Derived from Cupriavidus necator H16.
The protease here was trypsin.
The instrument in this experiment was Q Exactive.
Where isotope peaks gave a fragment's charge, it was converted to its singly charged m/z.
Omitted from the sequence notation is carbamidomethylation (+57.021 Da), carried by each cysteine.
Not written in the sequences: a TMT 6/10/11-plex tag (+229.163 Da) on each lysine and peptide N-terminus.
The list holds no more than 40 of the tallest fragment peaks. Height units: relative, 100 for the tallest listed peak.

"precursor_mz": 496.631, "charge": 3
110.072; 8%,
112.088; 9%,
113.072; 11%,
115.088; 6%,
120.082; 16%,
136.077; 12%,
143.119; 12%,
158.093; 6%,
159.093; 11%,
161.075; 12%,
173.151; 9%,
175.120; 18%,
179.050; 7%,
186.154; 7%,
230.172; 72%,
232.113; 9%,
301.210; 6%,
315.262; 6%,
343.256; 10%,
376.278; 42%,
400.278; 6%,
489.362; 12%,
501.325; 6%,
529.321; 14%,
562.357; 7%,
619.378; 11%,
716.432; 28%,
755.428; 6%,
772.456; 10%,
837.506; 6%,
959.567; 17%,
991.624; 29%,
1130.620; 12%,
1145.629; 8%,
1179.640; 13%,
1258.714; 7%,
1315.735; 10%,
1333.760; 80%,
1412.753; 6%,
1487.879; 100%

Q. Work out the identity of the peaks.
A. 376.278 is y1 +K | 562.357 is y2 +W | 619.378 is y3 +G | 716.432 is y4 +P | 959.567 is y6 +SR | 1145.629 is y8 +GE | 343.256 is b1 +L | 400.278 is b2 +G | 529.321 is b3 +E | 772.456 is b5 +SR | 755.428 is b5-NH3 | 315.262 is a1 | 501.325 is a3 | 1487.879 is precursor | 112.088 is imm R-NH3 | 159.093 is imm W | 230.172 is intact tag

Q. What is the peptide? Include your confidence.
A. LGESRPGWK (near certain, 99%)